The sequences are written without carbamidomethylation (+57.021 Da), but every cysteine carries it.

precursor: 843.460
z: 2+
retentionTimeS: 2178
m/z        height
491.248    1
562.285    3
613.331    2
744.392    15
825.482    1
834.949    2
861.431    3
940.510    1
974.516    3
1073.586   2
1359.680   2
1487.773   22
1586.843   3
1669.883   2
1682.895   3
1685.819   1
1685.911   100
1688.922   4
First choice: VVKGNDVIDAIANTEK
Chance of being right: 0.99
PTMs: none
Chemical formula: C72H124N20O26
Calculated monoisotopic mass: 1684.8996 Da
Explained intensity: 94%
Bond coverage: 9 of 15
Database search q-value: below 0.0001
Stretches of unproven order: G4-D6, A10-I11, N13-K16
Annotated peaks:
491.248,y4
562.285,y5
613.331,b6
744.392,y14²⁺
825.482,b8
834.949,parent-NH3²⁺
861.431,y8
940.510,b9
974.516,y9
1073.586,y10
1359.680,y13
1487.773,y14
1586.843,y15
1685.911,parent

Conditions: Sample: Chryseobacterium nematophagum. The sample: material: culture supernatant (secreted proteins); time: overnight culture; extract: TCA precipitation. Digestion: trypsin. MS/MS acquired on timsTOF HT.